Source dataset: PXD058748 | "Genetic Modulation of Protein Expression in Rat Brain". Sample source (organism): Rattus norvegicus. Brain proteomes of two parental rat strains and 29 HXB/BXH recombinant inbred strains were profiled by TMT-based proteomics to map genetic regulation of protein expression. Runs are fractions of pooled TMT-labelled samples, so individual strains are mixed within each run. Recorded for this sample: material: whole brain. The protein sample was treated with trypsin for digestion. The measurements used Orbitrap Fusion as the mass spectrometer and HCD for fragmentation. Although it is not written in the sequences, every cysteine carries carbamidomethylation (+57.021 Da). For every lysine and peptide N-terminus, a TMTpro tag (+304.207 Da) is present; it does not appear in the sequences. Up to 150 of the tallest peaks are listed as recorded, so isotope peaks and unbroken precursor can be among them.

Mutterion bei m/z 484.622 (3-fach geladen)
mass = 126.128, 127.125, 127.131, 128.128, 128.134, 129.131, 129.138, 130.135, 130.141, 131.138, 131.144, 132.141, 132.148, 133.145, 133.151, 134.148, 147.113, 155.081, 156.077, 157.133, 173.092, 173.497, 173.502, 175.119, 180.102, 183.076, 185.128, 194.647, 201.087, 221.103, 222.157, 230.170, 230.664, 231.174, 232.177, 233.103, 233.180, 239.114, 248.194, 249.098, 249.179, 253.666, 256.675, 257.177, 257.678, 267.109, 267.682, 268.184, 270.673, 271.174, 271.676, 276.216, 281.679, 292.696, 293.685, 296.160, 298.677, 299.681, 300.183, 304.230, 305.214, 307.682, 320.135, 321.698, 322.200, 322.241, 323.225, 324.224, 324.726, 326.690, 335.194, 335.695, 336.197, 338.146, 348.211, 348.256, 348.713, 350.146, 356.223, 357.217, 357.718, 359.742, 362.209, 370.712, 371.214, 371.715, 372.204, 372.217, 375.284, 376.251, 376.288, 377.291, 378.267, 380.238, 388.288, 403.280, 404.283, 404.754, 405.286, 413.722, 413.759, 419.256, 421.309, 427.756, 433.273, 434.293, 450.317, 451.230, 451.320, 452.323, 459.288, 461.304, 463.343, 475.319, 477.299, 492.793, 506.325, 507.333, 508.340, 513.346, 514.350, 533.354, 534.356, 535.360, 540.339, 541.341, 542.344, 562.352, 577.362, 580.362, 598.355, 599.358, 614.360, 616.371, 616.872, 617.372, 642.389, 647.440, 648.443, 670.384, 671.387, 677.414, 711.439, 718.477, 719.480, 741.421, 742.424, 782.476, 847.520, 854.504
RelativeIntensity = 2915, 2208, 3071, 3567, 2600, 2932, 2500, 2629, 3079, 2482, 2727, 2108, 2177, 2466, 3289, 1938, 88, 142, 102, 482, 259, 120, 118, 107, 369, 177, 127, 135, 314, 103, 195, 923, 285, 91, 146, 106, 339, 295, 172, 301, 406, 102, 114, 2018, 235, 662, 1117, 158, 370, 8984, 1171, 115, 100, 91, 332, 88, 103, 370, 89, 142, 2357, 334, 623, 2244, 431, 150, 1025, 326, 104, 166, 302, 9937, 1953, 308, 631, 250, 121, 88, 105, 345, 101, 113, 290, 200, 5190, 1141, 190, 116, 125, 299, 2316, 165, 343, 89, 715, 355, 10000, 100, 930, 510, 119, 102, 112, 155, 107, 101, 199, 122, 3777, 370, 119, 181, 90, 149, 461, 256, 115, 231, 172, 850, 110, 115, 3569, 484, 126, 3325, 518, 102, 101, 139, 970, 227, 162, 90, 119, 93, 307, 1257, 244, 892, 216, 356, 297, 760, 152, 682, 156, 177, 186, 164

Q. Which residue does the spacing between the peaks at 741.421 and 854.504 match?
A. Gap 113.083: leucine or isoleucine (L/I), residue mass 113.084.

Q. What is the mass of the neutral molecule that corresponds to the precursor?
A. Take the m/z, subtract 1.00728, multiply what remains by 3, and you get 1450.844 Da.

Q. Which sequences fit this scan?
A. VHEALM[Oxidation]K [99%]

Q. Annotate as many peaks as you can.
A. b1 = 404.283 | b3++ = 335.695 | b2++ = 271.174 | b4++ = 371.214 | y1 = 451.320 | y2-CH4SO = 534.356 | reporter ion = 128.128 | b2 = 541.341 | reporter ion = 133.151 | reporter ion = 130.141 | reporter ion = 127.131 | reporter ion = 129.131 | reporter ion = 126.128 | reporter ion = 131.144 | reporter ion = 130.135 | reporter ion = 128.134 | reporter ion = 129.138 | reporter ion = 131.138 | reporter ion = 133.145 | whole tag = 305.214 | a1 = 376.288 | reporter ion = 127.125 | reporter ion = 132.148 | reporter ion = 132.141 | b3++ 13C = 336.197 | reporter ion = 134.148 | y3-CH4SO = 647.440 | b2++ 13C = 271.676 | b4++ 13C = 371.715 | y2-CH4SO++ = 267.682 | y2 = 598.355 | b1 13C = 405.286 | b3 = 670.384 | a2 = 513.346 | y4-CH4SO = 718.477 | b4 = 741.421 | int HE = 267.109 | int HEA-H2O = 320.135 | b2 13C = 542.344 | y2-CH4SO 13C = 535.360 | int AL-CO = 157.133 | y1 13C = 452.323 | y2++ = 299.681 | y3-CH4SO++ = 324.224 | int EA = 201.087 | int HEA = 338.146 | a3 = 642.389 | int HE-H2O = 249.098 | y3 = 711.439 | int HE-CO = 239.114 | b4-H2O++ = 362.209 | int EA-CO = 173.092 | y3-CH4SO 13C = 648.443 | y2 13C = 599.358 | b3 13C = 671.387 | y5-CH4SO = 847.520 | int EA-H2O = 183.076 | y4 = 782.476 | b3-H2O++ = 326.690 | a1 13C = 377.291 | b5 = 854.504 | y2-CH4SO++ 13C = 268.184 | b4 13C = 742.424 | b5++ = 427.756 | y4-CH4SO 13C = 719.480 | int AL = 185.128 | int HEAL = 451.230 | b4++ 13C2 = 372.217 | a2 13C = 514.350 | y3++ = 356.223 | y3-CH4SO++ 13C = 324.726 | y1-NH3 = 434.293 | y2++ 13C = 300.183

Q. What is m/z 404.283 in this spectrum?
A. m/z 404.283 is labelled b1, which refers to the first residue (V), charge 1+.

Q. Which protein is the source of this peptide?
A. Sodium-driven chloride bicarbonate exchanger (Slc4a10, Q80ZA5), residues 213 to 219.